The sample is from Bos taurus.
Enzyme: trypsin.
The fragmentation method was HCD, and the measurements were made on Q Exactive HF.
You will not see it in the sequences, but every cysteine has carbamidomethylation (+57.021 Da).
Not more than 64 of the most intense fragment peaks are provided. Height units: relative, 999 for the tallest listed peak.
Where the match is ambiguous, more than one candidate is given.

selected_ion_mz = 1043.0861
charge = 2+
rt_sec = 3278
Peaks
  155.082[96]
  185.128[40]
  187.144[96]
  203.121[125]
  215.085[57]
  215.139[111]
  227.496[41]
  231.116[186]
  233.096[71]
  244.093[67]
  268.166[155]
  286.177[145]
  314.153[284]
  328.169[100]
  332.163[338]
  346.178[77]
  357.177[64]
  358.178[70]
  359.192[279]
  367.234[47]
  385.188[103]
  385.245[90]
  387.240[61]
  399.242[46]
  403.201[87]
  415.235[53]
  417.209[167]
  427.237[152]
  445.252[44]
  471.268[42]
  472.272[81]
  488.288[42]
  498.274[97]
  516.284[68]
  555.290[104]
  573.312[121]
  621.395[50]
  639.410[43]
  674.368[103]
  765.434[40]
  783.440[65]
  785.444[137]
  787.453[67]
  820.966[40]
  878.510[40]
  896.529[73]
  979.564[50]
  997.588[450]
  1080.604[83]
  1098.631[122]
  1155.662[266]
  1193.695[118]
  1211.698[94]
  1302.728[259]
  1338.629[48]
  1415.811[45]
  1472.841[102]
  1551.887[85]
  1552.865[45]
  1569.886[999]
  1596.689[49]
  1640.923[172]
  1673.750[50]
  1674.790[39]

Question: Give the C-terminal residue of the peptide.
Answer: K = lysine.

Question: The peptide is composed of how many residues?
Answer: Peptide length = 20 residues.

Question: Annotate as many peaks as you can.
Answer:
mz,ion
359.192,y3 +PDK
472.272,y4 +L
674.368,y6 +TT
787.453,y7 +L
997.588,y9 +PL
1098.631,y10 +T
1155.662,y11 +G
1302.728,y12 +F
1415.811,y13 +L
1472.841,y14 +G
1569.886,y15 +P
785.444,y15²⁺
1640.923,y16 +A
820.966,y16²⁺
231.116,b2 +VM
332.163,b3 +T
445.252,b4 +I
516.284,b5 +A
783.440,b8 +PGL
1551.887,y15-H2O
1552.865,y15-NH3
314.153,b3-H2O
427.237,b4-H2O
498.274,b5-H2O
765.434,b8-H2O
203.121,a2
488.288,a5
155.082,internal PG
185.128,internal IA
187.144,internal TI-CO
215.085,internal MT-H2O
215.139,internal TI
233.096,internal MT
268.166,internal PGL
286.177,internal TIA
328.169,internal MTI-H2O
346.178,internal MTI
415.235,internal PGLF
639.410,internal PLLTTL

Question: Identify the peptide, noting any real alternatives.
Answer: VMTIAPGLFGTPLLTTLPDK [99%]

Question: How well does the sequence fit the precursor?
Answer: The calculated value is m/z 1043.0869, and the resulting error is -0.7 ppm.

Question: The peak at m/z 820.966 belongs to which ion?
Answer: At m/z 820.966 the ion is y16²⁺, which denotes the last 16 residues (APGLFGTPLLTTLPDK), charge 2+.

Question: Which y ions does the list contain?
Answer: y3, y4, y6, y7, y9, y10, y11, y12, y13, y14, y15 and y16.

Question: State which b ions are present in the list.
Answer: b2, b3, b4, b5 and b8.